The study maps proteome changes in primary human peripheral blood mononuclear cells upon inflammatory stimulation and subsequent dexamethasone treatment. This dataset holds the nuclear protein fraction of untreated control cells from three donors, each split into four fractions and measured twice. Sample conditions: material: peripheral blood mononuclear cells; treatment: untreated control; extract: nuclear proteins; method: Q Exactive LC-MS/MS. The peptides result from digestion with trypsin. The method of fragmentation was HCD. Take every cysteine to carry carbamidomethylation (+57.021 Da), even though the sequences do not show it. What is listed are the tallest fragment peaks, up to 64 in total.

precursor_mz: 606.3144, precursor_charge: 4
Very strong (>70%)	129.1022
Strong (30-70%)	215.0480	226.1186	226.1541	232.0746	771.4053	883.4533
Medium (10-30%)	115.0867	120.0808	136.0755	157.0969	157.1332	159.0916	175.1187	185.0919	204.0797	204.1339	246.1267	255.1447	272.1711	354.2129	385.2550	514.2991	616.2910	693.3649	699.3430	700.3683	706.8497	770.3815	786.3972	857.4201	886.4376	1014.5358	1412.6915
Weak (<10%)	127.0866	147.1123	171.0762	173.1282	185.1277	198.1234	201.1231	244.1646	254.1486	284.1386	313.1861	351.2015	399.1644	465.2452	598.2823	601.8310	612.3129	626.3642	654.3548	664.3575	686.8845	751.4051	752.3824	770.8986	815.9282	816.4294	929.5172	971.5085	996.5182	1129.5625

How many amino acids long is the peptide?
Its length is 20 residues.

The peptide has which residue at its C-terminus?
Arginine [R].

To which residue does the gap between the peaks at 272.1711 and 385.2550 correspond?
Measured gap 113.0839 versus residue mass 113.0841: a match to leucine or isoleucine (L/I).

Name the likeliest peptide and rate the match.
ACISPKPQKPWDKDAWEIPR
Probability: 99%

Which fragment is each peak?
232.0746 -> b2, 883.4533 -> y14 2+, 886.4376 -> y7, 514.2991 -> y4, 354.2129 -> int(KPQ), 272.1711 -> y2, 385.2550 -> y3, 204.0797 -> a2, 1412.6915 -> y11, 175.1187 -> y1, 693.3649 -> y17 3+, 706.8497 -> y11 2+, 1014.5358 -> y8, 255.1447 -> y2-NH3, 159.0916 -> imm(W), 770.8986 -> y12 2+, 313.1861 -> int(SPK), 1129.5625 -> y9, 664.3575 -> y16 3+, 399.1644 -> int(PWD), 996.5182 -> y8-H2O

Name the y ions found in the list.
y1, y2, y3, y4, y7, y8, y9, y11, y12, y14, y16 and y17.

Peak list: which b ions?
b2.